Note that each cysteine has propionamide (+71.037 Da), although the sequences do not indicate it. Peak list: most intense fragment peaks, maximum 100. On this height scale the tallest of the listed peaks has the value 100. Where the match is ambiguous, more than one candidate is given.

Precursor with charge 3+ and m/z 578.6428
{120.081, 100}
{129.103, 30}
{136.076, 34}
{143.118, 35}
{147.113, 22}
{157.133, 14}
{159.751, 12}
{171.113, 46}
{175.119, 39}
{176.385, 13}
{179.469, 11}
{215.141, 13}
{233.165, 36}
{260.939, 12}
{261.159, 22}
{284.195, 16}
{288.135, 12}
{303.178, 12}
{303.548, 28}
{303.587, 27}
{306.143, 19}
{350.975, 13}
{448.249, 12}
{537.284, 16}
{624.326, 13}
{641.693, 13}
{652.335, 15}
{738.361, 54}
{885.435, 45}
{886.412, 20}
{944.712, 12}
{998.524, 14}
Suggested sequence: VALFGTFLFNSPHQR
Match confidence: high
Theoretical neutral mass: 1732.9049 Da
Precursor error: +0.9 ppm
Explained intensity: 63%
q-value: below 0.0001
Species: Bos taurus
Labelled peaks:
175.119,y1 +R
303.178,y2 +Q
537.284,y4 +PH
624.326,y5 +S
738.361,y6 +N
885.435,y7 +F
998.524,y8 +L
652.335,y11++ +GTF
171.113,b2 +VA
284.195,b3 +L
143.118,a2
233.165,int LF-CO
261.159,int LF
288.135,int FGT-H2O
306.143,int FGT
120.081,imm F

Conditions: Species: Bos taurus. Recorded for this sample: strain: German Holstein; material: kidney cortex and medulla; medium: total mixed ration, 15% crude protein. Proteins were proteolysed with trypsin. Instrument | Q Exactive HF.